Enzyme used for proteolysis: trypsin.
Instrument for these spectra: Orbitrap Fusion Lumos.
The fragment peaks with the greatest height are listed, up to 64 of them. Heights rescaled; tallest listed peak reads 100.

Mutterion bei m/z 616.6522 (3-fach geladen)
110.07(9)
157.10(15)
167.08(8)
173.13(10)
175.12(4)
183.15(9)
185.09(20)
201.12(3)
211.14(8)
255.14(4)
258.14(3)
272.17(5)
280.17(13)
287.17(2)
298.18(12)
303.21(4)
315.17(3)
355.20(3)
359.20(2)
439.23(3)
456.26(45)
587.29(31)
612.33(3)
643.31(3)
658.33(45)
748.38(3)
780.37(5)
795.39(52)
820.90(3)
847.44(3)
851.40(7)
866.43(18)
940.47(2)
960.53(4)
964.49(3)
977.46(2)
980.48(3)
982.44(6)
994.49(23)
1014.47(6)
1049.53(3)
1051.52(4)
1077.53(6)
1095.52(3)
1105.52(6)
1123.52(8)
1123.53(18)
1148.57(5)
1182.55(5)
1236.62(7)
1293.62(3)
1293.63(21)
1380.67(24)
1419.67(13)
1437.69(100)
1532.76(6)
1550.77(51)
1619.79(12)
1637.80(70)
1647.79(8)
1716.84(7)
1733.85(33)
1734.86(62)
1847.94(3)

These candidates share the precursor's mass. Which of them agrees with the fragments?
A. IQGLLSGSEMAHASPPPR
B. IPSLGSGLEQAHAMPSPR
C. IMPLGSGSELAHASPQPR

(B)

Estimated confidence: secure, 99%
Ion assignments: 175.12 = y1, 272.17 = y2, 359.20 = y3, 456.26 = y4, 587.29 = y5, 658.33 = y6, 795.39 = y7, 866.43 = y8, 994.49 = y9, 1123.53 = y10, 1236.62 = y11, 1293.63 = y12, 1380.67 = y13, 1437.69 = y14, 1550.77 = y15, 1637.80 = y16, 1734.86 = y17, 211.14 = b2, 298.18 = b3, 612.33 = b7, 255.14 = y2-NH3, 439.23 = y4-NH3, 977.46 = y9-NH3, 1105.52 = y10-H2O, 1419.67 = y14-H2O, 1532.76 = y15-H2O, 1619.79 = y16-H2O, 1716.84 = y17-H2O, 280.17 = b3-H2O, 183.15 = a2, 1847.94 = prec, 157.10 = int(PS-CO), 167.08 = int(PS-H2O), 173.13 = int(SL-CO), 185.09 = int(PS), 201.12 = int(SL), 258.14 = int(SLG), 315.17 = int(LGSG), 355.20 = int(PSLG), 110.07 = imm(H)